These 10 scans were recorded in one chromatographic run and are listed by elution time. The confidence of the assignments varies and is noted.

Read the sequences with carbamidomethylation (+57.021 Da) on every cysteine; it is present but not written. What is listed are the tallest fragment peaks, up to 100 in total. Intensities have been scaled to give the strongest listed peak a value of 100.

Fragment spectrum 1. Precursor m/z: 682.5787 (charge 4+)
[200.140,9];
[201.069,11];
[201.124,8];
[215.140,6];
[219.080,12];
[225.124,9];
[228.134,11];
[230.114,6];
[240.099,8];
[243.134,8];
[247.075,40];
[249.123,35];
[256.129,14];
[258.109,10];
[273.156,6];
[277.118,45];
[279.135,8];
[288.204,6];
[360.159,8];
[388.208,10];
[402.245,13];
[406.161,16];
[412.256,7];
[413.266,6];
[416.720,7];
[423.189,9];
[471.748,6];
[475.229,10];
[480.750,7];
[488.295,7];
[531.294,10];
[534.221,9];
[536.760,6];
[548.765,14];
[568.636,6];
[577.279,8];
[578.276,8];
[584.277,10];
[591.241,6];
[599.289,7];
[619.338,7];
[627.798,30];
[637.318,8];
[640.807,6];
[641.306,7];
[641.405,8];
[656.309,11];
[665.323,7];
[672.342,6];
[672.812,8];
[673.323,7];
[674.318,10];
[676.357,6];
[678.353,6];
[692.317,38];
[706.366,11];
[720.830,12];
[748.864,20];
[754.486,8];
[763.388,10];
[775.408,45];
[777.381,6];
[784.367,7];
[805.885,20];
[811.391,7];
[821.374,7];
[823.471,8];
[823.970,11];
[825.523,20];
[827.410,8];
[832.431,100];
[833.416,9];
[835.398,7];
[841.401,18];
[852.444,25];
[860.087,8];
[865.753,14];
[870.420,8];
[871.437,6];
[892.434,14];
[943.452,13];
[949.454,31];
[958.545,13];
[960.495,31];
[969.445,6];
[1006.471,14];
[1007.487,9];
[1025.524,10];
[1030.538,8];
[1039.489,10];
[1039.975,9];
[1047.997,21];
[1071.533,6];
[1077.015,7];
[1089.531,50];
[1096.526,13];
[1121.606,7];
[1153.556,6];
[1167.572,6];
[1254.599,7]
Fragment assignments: 488.295: y4; 619.338: y5 +M; 706.366: y6 +S; 835.398: y7 +E; 892.434: y8 +G; 949.454: y9 +G; 475.229: y9++; 1096.526: y10 +F; 548.765: y10++; 1167.572: y11 +A; 584.277: y11++; 1254.599: y12 +S; 627.798: y12++; 692.317: y13++ +E; 748.864: y14++ +L; 805.885: y15++ +N; 841.401: y16++ +A; 1047.997: y20++; 1039.489: y20-NH3++
Likeliest peptide: [Acetyl]-M[Oxidation]DLSKPSTQANLESAFGGESMANRK - probable
Molecular formula: C112H183N33O42S2 | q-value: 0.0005 | Neutral mass: 2726.286 Da | Stretches of unproven order: M1-K5, P6-Q9, A22-K25

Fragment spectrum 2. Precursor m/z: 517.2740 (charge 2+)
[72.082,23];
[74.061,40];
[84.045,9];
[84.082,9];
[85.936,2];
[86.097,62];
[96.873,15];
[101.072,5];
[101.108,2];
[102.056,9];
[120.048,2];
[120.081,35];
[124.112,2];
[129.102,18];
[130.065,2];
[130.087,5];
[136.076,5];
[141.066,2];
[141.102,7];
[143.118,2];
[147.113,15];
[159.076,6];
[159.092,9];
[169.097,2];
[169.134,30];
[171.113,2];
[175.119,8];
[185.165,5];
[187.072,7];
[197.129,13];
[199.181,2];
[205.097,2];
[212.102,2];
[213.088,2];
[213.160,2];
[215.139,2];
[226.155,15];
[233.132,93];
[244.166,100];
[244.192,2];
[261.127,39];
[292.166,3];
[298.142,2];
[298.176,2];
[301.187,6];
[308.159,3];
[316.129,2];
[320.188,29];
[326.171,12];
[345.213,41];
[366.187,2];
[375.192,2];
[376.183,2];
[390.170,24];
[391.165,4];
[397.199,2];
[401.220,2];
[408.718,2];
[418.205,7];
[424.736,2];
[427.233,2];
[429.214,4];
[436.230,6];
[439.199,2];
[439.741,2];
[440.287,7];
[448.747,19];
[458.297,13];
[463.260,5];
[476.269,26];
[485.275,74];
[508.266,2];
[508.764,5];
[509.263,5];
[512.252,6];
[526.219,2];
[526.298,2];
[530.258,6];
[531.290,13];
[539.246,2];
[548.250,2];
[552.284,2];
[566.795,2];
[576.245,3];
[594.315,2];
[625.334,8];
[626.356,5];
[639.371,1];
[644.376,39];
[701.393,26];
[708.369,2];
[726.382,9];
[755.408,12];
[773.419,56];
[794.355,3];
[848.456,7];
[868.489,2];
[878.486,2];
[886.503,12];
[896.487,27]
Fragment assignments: 147.113: y1 +K; 244.166: y2 +P; 345.213: y3 +T; 458.297: y4 +L; 644.376: y5 +W; 773.419: y6 +E; 886.503: y7 +L; 261.127: b2 +M[Oxidation]L; 390.170: b3 +E; 576.245: b4 +W; 129.102: y1-H2O; 130.087: y1-NH3; 226.155: y2-H2O; 440.287: y4-H2O; 755.408: y6-H2O; 868.489: y7-H2O; 197.129: b2-CH4SO; 326.171: b3-CH4SO; 512.252: b4-CH4SO; 625.334: b5-CH4SO; 726.382: b6-CH4SO; 120.048: a1; 233.132: a2; 548.250: a4; 485.275: precursor-CH4SO++; 508.266: precursor-H2O++; 508.764: precursor-NH3++; 215.139: internal LT; 316.129: internal EW; 401.220: internal WLT; 429.214: internal LEW; 530.258: internal EWLT; 74.061: T immonium; 84.045: E-H2O immonium; 84.082: K-NH3 immonium; 86.097: L/I immonium; 101.108: K immonium; 102.056: E immonium; 159.092: W immonium; 509.263: precursor-NH3++ isotope
Likeliest peptide: M[Oxidation]LEWLTPK - confident
Molecular formula: C48H76N10O13S | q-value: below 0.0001 | Neutral mass: 1032.533 Da | Stretches of unproven order: none

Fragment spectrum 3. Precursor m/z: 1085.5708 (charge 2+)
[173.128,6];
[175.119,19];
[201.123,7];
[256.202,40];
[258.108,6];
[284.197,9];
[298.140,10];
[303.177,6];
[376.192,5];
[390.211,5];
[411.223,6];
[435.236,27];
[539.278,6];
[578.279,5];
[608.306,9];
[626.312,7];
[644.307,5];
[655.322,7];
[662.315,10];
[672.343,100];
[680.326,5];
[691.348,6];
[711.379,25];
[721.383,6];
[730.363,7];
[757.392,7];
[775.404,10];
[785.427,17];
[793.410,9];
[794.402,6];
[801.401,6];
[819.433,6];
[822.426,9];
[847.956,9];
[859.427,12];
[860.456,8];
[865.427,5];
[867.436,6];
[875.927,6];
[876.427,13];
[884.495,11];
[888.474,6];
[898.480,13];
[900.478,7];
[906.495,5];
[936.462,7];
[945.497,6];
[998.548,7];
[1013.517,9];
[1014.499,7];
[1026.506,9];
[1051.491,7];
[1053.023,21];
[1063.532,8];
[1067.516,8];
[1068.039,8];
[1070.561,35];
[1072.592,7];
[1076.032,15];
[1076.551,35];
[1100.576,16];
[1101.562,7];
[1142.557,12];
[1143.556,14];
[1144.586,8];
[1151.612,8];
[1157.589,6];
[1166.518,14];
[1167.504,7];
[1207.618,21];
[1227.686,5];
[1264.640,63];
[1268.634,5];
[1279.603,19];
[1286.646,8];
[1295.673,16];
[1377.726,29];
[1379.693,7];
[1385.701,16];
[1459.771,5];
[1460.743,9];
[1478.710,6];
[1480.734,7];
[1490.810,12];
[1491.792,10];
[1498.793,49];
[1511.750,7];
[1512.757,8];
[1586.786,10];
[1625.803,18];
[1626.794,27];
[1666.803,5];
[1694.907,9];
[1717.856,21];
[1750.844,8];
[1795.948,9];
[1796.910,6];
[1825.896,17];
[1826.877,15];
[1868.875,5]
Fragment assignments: 175.119: y1 +R; 376.192: y3 +SN; 672.343: y6 +PQA; 785.427: y7 +I; 884.495: y8 +V; 1070.561: y10 +GE; 1207.618: y11 +H; 1264.640: y12 +G; 1377.726: y13 +I; 1490.810: y14 +L; 1694.907: y16 +GF; 847.956: y16++; 1795.948: y17 +T; 898.480: y17++; 680.326: b7; 793.410: b8 +L; 906.495: b9 +I; 1100.576: b11 +GH; 1157.589: b12 +G; 1286.646: b13 +E; 1385.701: b14 +V; 1498.793: b15 +I; 655.322: y6-NH3; 258.108: b3-H2O; 662.315: b7-H2O; 775.404: b8-H2O; 945.497: b10-H2O; 1268.634: b13-H2O; 173.128: internal TV-CO; 201.123: internal TV; 284.197: internal LIG
Likeliest peptide: SSTVTGFLIGHGEVIPQASNR - confident
Molecular formula: C94H152N28O31 | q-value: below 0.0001 | Neutral mass: 2169.127 Da | Stretches of unproven order: S1-V4, G6-F7, P16-A18, S19-N20

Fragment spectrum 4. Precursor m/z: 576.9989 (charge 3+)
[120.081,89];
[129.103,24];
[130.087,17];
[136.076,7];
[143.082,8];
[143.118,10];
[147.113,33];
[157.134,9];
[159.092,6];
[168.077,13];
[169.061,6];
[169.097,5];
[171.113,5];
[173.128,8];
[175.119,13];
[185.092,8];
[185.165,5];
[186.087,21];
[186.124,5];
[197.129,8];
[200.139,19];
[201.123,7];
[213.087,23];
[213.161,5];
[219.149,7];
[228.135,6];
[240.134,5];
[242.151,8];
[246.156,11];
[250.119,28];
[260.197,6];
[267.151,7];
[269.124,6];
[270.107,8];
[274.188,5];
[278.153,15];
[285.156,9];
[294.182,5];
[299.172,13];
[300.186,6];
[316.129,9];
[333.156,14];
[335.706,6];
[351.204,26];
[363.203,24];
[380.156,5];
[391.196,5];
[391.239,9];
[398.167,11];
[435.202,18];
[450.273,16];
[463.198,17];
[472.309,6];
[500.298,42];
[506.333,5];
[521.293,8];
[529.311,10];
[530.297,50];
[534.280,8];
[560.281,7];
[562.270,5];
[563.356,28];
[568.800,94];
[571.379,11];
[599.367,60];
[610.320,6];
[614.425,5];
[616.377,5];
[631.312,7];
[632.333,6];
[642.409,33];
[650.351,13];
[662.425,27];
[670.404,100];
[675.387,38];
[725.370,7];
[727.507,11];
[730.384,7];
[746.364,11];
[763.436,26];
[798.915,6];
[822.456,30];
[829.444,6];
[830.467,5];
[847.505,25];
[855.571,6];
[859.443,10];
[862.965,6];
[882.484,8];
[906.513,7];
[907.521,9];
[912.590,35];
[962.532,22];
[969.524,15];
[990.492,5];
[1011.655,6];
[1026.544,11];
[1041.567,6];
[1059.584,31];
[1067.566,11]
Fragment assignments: 147.113: y1 +K; 294.182: y2 +F; 351.204: y3 +G; 450.273: y4 +V; 563.356: y5 +L; 662.425: y6 +V; 847.505: y8 +GQ; 962.532: y9 +D; 1059.584: y10 +P; 530.297: y10++; 500.298: b4; 599.367: b5 +V; 300.186: b5++; 670.404: b6 +A; 335.706: b6++; 882.484: b8 +PD; 1067.566: b10 +GQ; 129.103: y1-H2O; 130.087: y1-NH3; 1041.567: y10-H2O; 521.293: y10-H2O++; 642.409: a6; 143.118: internal VA-CO; 169.097: internal AP; 171.113: internal VA; 185.092: internal PD-CO; 185.165: internal VL-CO; 186.087: internal GQ; 200.139: internal QV-CO; 213.087: internal PD; 213.161: internal VL; 228.135: internal QV; 270.107: internal PDG; 285.156: internal GQV; 398.167: internal PDGQ; 610.320: internal PDGQVL; 120.081: F immonium
Likeliest peptide: RPFVVAPDGQVLVGFK - confident
Molecular formula: C82H129N21O20 | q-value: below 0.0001 | Neutral mass: 1727.975 Da | Stretches of unproven order: R1-V4, G9-Q10

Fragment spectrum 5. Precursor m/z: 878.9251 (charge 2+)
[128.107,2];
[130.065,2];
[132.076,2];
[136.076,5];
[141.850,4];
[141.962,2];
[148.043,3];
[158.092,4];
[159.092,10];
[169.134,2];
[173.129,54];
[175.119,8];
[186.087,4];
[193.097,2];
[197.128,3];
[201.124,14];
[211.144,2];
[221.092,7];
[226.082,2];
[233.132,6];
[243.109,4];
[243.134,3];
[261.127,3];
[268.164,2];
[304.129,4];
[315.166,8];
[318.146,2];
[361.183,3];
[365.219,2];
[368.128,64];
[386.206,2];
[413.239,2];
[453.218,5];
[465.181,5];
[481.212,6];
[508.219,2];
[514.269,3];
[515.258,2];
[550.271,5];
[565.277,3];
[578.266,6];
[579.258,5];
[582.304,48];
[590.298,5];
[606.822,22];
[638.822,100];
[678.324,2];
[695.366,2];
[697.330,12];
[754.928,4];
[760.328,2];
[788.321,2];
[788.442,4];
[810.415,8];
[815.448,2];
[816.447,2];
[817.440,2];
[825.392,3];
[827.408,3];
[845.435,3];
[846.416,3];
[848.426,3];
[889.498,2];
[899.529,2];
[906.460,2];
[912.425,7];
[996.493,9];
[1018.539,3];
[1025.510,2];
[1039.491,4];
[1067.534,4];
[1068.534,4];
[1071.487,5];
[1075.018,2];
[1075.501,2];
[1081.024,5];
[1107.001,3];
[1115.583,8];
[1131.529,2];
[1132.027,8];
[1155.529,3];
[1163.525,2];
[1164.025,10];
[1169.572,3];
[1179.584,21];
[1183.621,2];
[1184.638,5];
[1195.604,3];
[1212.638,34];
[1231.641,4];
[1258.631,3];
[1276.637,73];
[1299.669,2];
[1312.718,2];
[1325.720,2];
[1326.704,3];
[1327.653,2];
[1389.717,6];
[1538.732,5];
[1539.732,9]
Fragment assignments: 175.119: y1 +R; 361.183: y3 +GE; 508.219: y4 +M[Oxidation]; 579.258: y5 +A; 678.324: y6 +V; 825.392: y7 +F; 912.425: y8 +S; 1025.510: y9 +L; 1179.584: y11 +PG; 590.298: y11++; 1276.637: y12 +P; 638.822: y12++; 1389.717: y13 +L; 695.366: y13++; 221.092: b2 +GY; 368.128: b3 +M[Oxidation]; 481.212: b4 +L; 578.266: b5 +P; 158.092: y1-NH3; 515.258: y5-CH4SO; 848.426: y8-CH4SO; 1018.539: y10-CH4SO; 1115.583: y11-CH4SO; 1212.638: y12-CH4SO; 1258.631: y12-H2O; 606.822: y12-CH4SO++; 1325.720: y13-CH4SO; 304.129: b3-CH4SO; 514.269: b5-CH4SO; 827.408: b8-H2O; 193.097: a2; 453.218: a4; 550.271: a5; 173.129: internal LS-CO; 201.124: internal LS; 211.144: internal LP; 233.132: internal M[Oxidation]L-CO; 261.127: internal M[Oxidation]L; 268.164: internal PGL; 318.146: internal VAM[Oxidation]; 365.219: internal LPPG; 136.076: Y immonium
Likeliest peptide: GYM[Oxidation]LPPGLSFVAM[Oxidation]GER - confident
Molecular formula: C78H121N19O23S2 | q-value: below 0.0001 | Neutral mass: 1755.836 Da | Stretches of unproven order: G1-Y2, P6-G7, G14-E15

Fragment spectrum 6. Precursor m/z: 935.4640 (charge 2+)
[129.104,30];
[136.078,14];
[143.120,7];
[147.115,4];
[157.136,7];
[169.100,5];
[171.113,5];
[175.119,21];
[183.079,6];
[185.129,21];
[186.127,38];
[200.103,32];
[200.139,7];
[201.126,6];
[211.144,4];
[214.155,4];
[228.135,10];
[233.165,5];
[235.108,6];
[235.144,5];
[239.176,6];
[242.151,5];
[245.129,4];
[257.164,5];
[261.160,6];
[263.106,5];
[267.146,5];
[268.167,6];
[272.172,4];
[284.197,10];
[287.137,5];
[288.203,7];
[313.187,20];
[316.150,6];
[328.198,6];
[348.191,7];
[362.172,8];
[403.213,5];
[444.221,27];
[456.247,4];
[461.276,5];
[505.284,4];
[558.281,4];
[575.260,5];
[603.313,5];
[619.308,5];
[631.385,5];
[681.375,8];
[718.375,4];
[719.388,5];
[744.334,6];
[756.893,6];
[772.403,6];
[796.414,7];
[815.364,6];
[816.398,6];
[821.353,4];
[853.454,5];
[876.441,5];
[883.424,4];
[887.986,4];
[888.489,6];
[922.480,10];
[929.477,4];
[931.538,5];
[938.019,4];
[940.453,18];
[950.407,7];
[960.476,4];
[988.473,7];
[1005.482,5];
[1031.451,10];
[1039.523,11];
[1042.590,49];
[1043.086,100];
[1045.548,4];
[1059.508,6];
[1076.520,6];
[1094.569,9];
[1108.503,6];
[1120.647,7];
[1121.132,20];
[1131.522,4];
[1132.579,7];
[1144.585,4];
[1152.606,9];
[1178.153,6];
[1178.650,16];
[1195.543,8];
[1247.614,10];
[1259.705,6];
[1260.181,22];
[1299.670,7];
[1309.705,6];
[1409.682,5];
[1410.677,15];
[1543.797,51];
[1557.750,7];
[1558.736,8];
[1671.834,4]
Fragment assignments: 147.115: y1 +K; 348.191: y3 +NS; 461.276: y4 +L; 631.385: y6 +GL; 1045.548: y10; 1132.579: y11 +S; 1247.614: y12 +D; 1410.677: y13 +Y; 1557.750: y14 +F; 200.103: b2 +AQ; 313.187: b3 +L; 1409.682: b13; 129.104: y1-H2O; 558.281: y11-NH3++; 183.079: b2-NH3; 136.078: Y immonium
Likeliest peptide: AQLFYDSDADLGLLNSK - probable
Molecular formula: C83H128N20O29 | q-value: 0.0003 | Neutral mass: 1868.913 Da | Stretches of unproven order: A1-Q2, D8-L11, G12-L13, N15-S16

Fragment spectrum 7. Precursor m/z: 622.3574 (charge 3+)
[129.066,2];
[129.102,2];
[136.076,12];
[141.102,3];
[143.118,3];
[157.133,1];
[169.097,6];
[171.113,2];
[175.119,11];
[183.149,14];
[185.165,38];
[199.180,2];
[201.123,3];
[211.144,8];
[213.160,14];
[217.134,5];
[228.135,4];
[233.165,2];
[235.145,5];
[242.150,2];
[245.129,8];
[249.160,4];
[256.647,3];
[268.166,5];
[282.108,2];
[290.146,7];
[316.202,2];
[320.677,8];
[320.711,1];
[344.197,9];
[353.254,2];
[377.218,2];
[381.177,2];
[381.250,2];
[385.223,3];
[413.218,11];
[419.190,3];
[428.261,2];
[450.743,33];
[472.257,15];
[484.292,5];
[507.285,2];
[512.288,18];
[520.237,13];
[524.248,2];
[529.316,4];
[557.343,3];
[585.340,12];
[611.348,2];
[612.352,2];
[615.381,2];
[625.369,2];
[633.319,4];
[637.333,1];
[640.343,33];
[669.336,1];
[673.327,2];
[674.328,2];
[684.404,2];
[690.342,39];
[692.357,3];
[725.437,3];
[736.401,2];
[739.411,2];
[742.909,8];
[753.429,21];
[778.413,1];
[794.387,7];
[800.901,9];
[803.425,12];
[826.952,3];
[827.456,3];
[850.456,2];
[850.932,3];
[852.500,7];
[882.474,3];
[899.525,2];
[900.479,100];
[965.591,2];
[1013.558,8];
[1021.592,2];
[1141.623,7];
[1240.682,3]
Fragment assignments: 175.119: y1 +R; 290.146: y2 +D; 419.190: y3 +E; 520.237: y4 +T; 633.319: y5 +I; 690.342: y6 +G; 803.425: y7 +L; 900.479: y8 +P; 450.743: y8++; 1013.558: y9 +I; 507.285: y9++; 1141.623: y10 +Q; 1240.682: y11 +V; 742.909: y13++ +PF; 826.952: y15++ +PA; 213.160: b2 +VI; 381.250: b4 +PA; 625.369: b6 +PF; 852.500: b8 +VQ; 965.591: b9 +I; 882.474: y8-H2O; 185.165: a2; 353.254: a4; 141.102: internal PA-CO; 143.118: internal LG-CO; 169.097: internal PA; 171.113: internal LG; 183.149: internal IP-CO; 211.144: internal IP; 217.134: internal PF-CO; 228.135: internal VQ; 242.150: internal QI; 245.129: internal PF; 268.166: internal PLG; 344.197: internal PFV; 413.218: internal PAPF; 472.257: internal PFVQ; 512.288: internal PAPFV; 585.340: internal PFVQI; 640.343: internal PAPFVQ; 827.456: y15++ isotope
Likeliest peptide: VIPAPFVQIPLGITEDR - confident
Molecular formula: C87H141N21O24 | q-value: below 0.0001 | Neutral mass: 1864.050 Da | Stretches of unproven order: V1-I2, P3-A4, P5-F6

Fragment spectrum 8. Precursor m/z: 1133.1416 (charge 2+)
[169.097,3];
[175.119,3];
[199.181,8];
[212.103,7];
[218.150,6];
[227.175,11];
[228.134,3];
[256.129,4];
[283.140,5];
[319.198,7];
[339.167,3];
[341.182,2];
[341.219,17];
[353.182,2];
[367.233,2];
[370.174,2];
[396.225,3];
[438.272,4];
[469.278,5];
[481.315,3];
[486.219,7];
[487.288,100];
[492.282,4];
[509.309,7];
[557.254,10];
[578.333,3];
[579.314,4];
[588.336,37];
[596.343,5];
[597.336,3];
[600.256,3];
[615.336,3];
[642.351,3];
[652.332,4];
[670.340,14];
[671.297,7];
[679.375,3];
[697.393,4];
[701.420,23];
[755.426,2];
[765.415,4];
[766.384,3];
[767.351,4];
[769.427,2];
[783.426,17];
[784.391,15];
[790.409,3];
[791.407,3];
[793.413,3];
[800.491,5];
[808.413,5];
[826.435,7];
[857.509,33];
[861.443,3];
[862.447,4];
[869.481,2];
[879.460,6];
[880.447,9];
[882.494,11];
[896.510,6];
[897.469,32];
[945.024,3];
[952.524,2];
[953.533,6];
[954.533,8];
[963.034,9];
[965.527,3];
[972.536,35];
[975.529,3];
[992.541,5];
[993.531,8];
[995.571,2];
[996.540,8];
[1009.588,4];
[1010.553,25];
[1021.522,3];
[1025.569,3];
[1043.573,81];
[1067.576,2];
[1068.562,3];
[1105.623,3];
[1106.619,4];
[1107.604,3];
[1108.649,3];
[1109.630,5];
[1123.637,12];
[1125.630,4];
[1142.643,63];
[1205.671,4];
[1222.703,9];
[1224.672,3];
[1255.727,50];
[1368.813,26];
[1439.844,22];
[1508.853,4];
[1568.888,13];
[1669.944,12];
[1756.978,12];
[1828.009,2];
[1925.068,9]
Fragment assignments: 218.150: y2 +AK; 319.198: y3 +T; 487.288: y5 +PA; 588.336: y6 +T; 701.420: y7 +L; 800.491: y8 +V; 857.509: y9 +G; 972.536: y10 +D; 1043.573: y11 +A; 1142.643: y12 +V; 1255.727: y13 +L; 1368.813: y14 +L; 1439.844: y15 +A; 1568.888: y16 +E; 1669.944: y17 +T; 1756.978: y18 +S; 1828.009: y19 +A; 1925.068: y20 +P; 963.034: y20++; 227.175: b2 +LL; 341.219: b3 +N; 438.272: b4 +P; 509.309: b5 +A; 596.343: b6 +S; 697.393: b7 +T; 826.435: b8 +E; 897.469: b9 +A; 1010.553: b10 +L; 1123.637: b11 +L; 1222.703: b12 +V; 469.278: y5-H2O; 954.533: y10-H2O; 1025.569: y11-H2O; 492.282: b5-NH3; 578.333: b6-H2O; 579.314: b6-NH3; 679.375: b7-H2O; 808.413: b8-H2O; 879.460: b9-H2O; 880.447: b9-NH3; 992.541: b10-H2O; 993.531: b10-NH3; 1105.623: b11-H2O; 1106.619: b11-NH3; 1205.671: b12-NH3; 199.181: a2; 481.315: a5; 169.097: internal PA; 212.103: internal NP; 228.134: internal LN; 256.129: internal PAS; 283.140: internal NPA; 341.182: internal PATA; 370.174: internal NPAS; 396.225: internal LNPA; 486.219: internal PASTE; 557.254: internal PASTEA
Likeliest peptide: LLNPASTEALLVADGVLTPATAK - confident
Molecular formula: C101H173N25O33 | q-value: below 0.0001 | Neutral mass: 2264.269 Da | Stretches of unproven order: P19-A20, A22-K23

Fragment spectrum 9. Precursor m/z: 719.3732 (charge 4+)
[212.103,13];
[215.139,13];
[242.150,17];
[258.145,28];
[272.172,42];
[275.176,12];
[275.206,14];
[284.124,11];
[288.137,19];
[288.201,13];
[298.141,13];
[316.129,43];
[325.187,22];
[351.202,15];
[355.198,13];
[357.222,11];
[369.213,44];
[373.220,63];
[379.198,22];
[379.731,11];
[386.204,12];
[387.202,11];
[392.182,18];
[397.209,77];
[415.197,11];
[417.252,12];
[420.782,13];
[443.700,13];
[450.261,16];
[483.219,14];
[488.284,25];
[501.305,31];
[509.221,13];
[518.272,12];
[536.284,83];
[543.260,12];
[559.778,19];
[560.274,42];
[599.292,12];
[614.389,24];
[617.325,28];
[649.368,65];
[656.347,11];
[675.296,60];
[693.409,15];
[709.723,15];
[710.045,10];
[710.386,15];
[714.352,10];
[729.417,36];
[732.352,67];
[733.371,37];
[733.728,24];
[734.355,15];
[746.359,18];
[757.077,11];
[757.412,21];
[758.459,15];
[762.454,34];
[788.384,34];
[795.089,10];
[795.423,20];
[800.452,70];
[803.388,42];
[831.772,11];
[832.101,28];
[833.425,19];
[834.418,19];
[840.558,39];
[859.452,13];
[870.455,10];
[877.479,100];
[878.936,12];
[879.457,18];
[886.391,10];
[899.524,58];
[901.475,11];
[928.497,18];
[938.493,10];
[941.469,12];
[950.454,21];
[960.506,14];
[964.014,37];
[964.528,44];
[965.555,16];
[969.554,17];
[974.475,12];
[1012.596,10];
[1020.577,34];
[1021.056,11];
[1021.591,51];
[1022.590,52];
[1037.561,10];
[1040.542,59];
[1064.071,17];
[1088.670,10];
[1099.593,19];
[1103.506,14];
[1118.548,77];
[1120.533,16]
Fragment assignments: nothing assigned
Likeliest peptide: not identified
Neutral mass: 2873.464 Da

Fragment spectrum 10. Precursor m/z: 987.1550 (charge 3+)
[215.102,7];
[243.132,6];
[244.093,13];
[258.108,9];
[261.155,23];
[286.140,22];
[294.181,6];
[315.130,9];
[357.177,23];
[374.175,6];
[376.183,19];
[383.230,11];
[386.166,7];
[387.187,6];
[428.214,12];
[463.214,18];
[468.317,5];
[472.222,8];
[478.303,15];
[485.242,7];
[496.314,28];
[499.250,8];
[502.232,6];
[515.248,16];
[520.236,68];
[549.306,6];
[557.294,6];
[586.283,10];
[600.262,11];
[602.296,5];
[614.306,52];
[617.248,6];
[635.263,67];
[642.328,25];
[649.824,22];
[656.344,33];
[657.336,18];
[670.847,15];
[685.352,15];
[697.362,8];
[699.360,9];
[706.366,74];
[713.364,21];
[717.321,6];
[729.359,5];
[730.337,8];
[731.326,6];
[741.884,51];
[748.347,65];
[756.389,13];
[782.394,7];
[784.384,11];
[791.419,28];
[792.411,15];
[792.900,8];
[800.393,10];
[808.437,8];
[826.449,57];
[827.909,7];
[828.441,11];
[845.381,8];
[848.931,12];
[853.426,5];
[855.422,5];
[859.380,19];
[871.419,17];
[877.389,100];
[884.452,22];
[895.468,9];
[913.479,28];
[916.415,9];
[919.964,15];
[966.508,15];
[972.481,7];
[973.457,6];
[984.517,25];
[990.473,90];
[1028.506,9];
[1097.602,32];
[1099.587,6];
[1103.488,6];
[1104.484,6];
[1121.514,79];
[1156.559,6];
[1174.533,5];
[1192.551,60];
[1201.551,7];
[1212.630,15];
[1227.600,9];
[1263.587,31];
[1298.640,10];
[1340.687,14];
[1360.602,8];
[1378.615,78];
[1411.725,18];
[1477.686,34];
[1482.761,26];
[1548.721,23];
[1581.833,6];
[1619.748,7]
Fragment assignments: 261.155: y2 +NK; 376.183: y3 +D; 463.214: y4 +S; 520.236: y5 +G; 635.263: y6 +D; 748.347: y7 +L; 877.389: y8 +E; 990.473: y9 +L; 1121.514: y10 +M; 1192.551: y11 +A; 1263.587: y12 +A; 1378.615: y13 +D; 1477.686: y14 +V; 1548.721: y15 +A; 1619.748: y16 +A; 383.230: b4; 496.314: b5 +L; 656.344: b6 +C; 713.364: b7 +G; 826.449: b8 +L; 913.479: b9 +S; 984.517: b10 +A; 1097.602: b11 +L; 1212.630: b12 +D; 1340.687: b13 +Q; 1411.725: b14 +A; 1482.761: b15 +A; 1581.833: b16 +V; 617.248: y6-H2O; 730.337: y7-H2O; 731.326: y7-NH3; 859.380: y8-H2O; 1104.484: y10-NH3; 1174.533: y11-H2O; 1360.602: y13-H2O; 478.303: b5-H2O; 808.437: b8-H2O; 895.468: b9-H2O; 966.508: b10-H2O; 468.317: a5; 215.102: internal VD; 243.132: internal LE; 244.093: internal DQ; 258.108: internal DAA; 286.140: internal AVD; 315.130: internal DQA; 357.177: internal LDQ; 374.175: internal MLE; 386.166: internal DQAA; 387.187: internal SALD; 428.214: internal ALDQ; 472.222: internal PTLC; 642.328: internal PTLCGL
Likeliest peptide: IAPTLCGLSALDQAAVDAAMLELDGSDNK - confident
Molecular formula: C124H207N33O46S2 | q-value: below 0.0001 | Neutral mass: 2958.443 Da | Stretches of unproven order: I1-T4, N28-K29

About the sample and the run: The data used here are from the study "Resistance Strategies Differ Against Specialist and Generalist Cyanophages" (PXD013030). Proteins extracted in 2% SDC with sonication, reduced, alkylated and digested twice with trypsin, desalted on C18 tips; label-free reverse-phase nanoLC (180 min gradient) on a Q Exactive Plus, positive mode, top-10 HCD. Conditions of this sample: organism: Synechococcus; treatment: cyanophage infection. Protease used: trypsin. Acquired with HCD fragmentation.